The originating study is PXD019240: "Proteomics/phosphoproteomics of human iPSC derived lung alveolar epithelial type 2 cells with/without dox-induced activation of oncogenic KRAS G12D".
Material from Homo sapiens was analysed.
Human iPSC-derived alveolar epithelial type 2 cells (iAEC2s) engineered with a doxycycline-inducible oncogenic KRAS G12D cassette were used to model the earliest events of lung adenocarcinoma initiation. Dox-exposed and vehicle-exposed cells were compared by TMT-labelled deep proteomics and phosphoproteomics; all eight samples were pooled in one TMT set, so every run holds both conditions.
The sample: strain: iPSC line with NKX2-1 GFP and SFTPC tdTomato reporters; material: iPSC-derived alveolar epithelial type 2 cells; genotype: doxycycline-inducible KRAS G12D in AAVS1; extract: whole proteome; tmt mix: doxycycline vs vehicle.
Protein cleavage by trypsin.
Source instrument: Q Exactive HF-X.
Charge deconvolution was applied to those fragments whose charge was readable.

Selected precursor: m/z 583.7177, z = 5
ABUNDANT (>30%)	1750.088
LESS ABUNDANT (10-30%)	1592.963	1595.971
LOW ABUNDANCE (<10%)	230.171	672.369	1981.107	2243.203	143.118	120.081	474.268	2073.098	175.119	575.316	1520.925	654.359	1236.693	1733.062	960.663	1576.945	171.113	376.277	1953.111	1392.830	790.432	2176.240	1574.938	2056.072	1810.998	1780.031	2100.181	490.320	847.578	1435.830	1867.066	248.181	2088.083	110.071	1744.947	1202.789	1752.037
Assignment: GLGDRPAPK[TMT6plex]DK[TMT6plex]WSNFDPTGLER
How sure: 0.90
Competing matches: none
Modified residues: a TMT 6/10/11-plex tag on K9 and a TMT 6/10/11-plex tag on K11
Chemical formula: C124[13C]8H206N34[15N]2O38
Precursor mass error: +0.6 ppm
Intensity explained: 27%
Measured neutral mass: 2913.552 Da
Order not fixed by the main ion series: G1-L2, G3-D10, K11-W12, F15-D16, G19-E21
Ion assignments: intact tag = 230.171; y6 = 672.369; b14 = 1981.107; b16 = 2243.203; a2 = 143.118; immonium F = 120.081; y4 = 474.268; y1 = 175.119; y5 = 575.316; y6-H2O = 654.359; b10 = 1236.693; b2 = 171.113; a14 = 1953.111; b12 = 1780.031; b13 = 1867.066; a12 = 1752.037